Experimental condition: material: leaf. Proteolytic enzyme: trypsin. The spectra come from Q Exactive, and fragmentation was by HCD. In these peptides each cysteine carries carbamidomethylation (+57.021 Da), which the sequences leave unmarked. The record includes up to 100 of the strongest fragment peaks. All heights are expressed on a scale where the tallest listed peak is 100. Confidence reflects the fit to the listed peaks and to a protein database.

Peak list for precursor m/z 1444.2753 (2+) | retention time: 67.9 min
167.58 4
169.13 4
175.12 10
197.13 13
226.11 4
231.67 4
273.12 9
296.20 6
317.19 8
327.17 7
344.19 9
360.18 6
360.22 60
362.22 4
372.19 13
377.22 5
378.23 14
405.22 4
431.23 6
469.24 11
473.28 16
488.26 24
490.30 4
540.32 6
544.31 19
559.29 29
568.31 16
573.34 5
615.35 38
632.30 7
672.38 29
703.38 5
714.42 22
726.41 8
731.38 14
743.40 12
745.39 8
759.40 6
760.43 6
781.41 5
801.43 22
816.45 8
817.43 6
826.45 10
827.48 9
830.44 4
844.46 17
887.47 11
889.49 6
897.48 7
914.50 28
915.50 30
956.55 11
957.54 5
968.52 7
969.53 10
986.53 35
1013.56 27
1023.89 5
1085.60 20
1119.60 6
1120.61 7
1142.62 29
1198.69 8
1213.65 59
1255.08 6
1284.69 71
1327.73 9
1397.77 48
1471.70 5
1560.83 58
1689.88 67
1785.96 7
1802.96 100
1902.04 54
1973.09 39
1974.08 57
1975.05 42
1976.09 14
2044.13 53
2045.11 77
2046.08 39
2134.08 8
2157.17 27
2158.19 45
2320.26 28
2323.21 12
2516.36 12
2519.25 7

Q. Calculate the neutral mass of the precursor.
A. 2886.536 Da, the result of (m/z minus 1.00728) times 2.

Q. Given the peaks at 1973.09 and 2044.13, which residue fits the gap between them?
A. Difference 71.04, in line with alanine (A) (residue mass 71.04).

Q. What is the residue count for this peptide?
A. It has 29 residues.

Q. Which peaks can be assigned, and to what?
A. {"175.12": "y1", "317.19": "y3", "431.23": "y4", "488.26": "y5", "559.29": "y6", "672.38": "y7", "801.43": "y8", "914.50": "y9", "1013.56": "y10", "1142.62": "y11", "1213.65": "y12", "1284.69": "y13", "1397.77": "y14", "1560.83": "y15", "1689.88": "y16", "1802.96": "y17", "1902.04": "y18", "1973.09": "y19", "2044.13": "y20", "2157.17": "y21", "2320.26": "y22", "2516.36": "y24", "372.19": "b5", "469.24": "b6", "568.31": "b7", "731.38": "b8", "844.46": "b9", "915.50": "b10", "986.53": "b11", "1085.60": "b12", "1198.69": "b13", "1327.73": "b14", "1974.08": "b20", "1785.96": "y17-NH3", "226.11": "b3-H2O", "826.45": "b9-H2O", "897.48": "b10-H2O", "968.52": "b11-H2O", "344.19": "a5", "540.32": "a7", "703.38": "a8", "169.13": "internal-PV-CO", "197.13": "internal-PV", "273.12": "internal-GSGA", "473.28": "internal-PVYL", "544.31": "internal-PVYLA", "615.35": "internal-PVYLAA", "2158.19": "y21 iso1"}

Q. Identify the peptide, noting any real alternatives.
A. VGSGAPVYLAAVLEYLAAEVLELAGNAAR
Estimated probability: 0.99

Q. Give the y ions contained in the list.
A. y1, y3, y4, y5, y6, y7, y8, y9, y10, y11, y12, y13, y14, y15, y16, y17, y18, y19, y20, y21, y22 and y24.

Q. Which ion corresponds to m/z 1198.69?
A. m/z: 1198.69 | Ion: b13 | Description: the first 13 residues (VGSGAPVYLAAVL), charge 1+